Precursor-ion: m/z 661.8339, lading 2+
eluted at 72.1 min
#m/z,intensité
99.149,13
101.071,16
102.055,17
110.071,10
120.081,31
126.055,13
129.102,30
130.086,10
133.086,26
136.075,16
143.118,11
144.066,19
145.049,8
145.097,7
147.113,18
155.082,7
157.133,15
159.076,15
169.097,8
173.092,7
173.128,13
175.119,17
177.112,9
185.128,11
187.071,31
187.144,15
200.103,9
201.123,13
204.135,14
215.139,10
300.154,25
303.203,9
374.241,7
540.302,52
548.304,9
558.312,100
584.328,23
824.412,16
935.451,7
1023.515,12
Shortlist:
* DAIAQFESSAVGK | 99%
Mods: none
Molecular formula: C57H91N15O21
Calculated monoisotopic mass: 1321.6514 Da
Explained intensity: 38%
Bonds covered: 8 of 12
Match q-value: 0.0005
Measured neutral mass: 1321.653 Da
Fragment matches: y(1) (147.113), y(2) (204.135), y(3) (303.203), y(4) (374.241), y(6) (548.304), y(8) (824.412), y(10) (1023.515), b(2) (187.071), b(3) (300.154), y(1)-H2O (129.102), y(1)-NH3 (130.086), y(9)-NH3 (935.451), a(2) (159.076), imm(Q) (101.071), imm(E) (102.055), imm(F) (120.081)

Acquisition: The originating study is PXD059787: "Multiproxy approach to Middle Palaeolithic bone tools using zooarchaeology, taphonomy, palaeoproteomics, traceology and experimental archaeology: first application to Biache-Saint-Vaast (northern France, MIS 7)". Protease for the digest: trypsin. The technique used to fragment the peptides was HCD.